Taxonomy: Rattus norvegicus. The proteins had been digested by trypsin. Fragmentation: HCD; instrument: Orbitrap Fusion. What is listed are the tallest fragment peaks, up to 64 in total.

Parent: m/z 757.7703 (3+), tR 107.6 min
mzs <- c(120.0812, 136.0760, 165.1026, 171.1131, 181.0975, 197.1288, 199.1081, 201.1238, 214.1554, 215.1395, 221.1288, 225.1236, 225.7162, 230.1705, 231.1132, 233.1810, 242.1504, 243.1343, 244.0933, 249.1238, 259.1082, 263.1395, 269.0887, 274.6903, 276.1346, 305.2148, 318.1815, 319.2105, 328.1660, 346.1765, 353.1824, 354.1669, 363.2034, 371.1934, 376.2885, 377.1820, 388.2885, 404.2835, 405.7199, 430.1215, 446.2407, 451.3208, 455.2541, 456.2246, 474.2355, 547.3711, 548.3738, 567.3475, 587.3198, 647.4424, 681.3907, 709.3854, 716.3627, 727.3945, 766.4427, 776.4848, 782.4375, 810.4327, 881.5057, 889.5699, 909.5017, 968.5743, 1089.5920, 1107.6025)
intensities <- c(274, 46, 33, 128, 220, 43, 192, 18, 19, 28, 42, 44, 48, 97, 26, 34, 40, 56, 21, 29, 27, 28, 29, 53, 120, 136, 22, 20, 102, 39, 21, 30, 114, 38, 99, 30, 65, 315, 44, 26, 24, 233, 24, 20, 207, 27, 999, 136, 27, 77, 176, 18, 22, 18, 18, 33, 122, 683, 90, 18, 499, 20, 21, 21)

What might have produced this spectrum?
(tmtpro)-VYNEVPTFQLEVPK(tmtpro) 99%

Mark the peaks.
451.32: y1 +K(tmtpro)
548.37: y2 +P
274.69: y2 2+
647.44: y3 +V
776.48: y4 +E
889.57: y5 +L
404.28: b1 +(tmtpro)-V
567.35: b2 +Y
681.39: b3 +N
810.43: b4 +E
909.50: b5 +V
1107.60: b7 +PT
1089.59: b7-H2O
376.29: a1
782.44: a4
881.51: a5
171.11: PT-CO internal
181.10: PT-H2O internal
197.13: VP internal
199.11: PT internal
214.16: QL-CO internal
215.14: LE-CO internal
221.13: TF-CO internal
225.12: LE-H2O internal
231.11: TF-H2O internal
242.15: QL internal
243.13: LE internal
244.09: NE internal
249.12: TF internal
276.13: FQ internal
328.17: PTF-H2O internal
346.18: PTF internal
353.18: QLE-H2O internal
371.19: QLE internal
377.18: TFQ internal
474.24: PTFQ internal
587.32: PTFQL internal
716.36: PTFQLE internal
120.08: Imm-F
136.08: Imm-Y
305.21: cleaved tag